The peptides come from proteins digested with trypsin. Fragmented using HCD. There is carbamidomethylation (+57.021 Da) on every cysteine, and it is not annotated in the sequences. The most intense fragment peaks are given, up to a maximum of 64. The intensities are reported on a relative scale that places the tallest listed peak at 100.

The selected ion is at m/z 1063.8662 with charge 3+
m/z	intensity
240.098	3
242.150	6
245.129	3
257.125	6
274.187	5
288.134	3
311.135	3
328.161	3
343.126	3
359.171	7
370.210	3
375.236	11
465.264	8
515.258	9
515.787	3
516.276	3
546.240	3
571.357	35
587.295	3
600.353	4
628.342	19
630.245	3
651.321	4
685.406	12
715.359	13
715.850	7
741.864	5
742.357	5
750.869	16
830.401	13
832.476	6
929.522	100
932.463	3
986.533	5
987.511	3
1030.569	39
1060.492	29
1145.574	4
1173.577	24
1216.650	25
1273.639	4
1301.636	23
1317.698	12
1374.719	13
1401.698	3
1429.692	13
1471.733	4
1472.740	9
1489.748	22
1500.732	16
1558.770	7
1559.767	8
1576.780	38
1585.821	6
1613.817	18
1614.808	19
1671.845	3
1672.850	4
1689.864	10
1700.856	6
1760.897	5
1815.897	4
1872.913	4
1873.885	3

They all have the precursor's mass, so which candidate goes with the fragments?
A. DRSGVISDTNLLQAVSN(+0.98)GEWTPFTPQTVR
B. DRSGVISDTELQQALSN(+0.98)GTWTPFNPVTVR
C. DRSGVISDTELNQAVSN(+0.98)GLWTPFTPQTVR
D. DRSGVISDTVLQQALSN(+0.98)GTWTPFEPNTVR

B; DRSGVISDTELQQALSN(+0.98)GTWTPFNPVTVR.

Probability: 0.99
Fragment ions:
m/z 242.150: internal-LQ
m/z 245.129: internal-PF
m/z 257.125: internal-QQ
m/z 274.187: y2
m/z 288.134: internal-TW
m/z 328.161: internal-QQA
m/z 359.171: b3
m/z 370.210: internal-LQQ
m/z 375.236: y3
m/z 465.264: y8^2+
m/z 515.258: b5
m/z 515.787: y9^2+
m/z 571.357: y5
m/z 587.295: b11^2+
m/z 628.342: b6
m/z 651.321: b12^2+
m/z 685.406: y6
m/z 741.864: b14-H2O^2+
m/z 742.357: b14-NH3^2+
m/z 750.869: b14^2+
m/z 830.401: b8
m/z 832.476: y7
m/z 929.522: y8
m/z 1030.569: y9
m/z 1060.492: b10
m/z 1145.574: a11
m/z 1173.577: b11
m/z 1216.650: y10
m/z 1273.639: a12
m/z 1301.636: b12
m/z 1317.698: y11
m/z 1374.719: y12
m/z 1401.698: a13
m/z 1429.692: b13
m/z 1471.733: y13-H2O
m/z 1472.740: a14
m/z 1489.748: y13
m/z 1500.732: b14
m/z 1558.770: y14-H2O
m/z 1559.767: y14-H2O isotope
m/z 1576.780: y14
m/z 1585.821: a15
m/z 1613.817: b15
m/z 1614.808: b15 isotope
m/z 1671.845: y15-H2O
m/z 1672.850: y15-NH3
m/z 1689.864: y15
m/z 1700.856: b16
m/z 1760.897: y16
m/z 1872.913: b18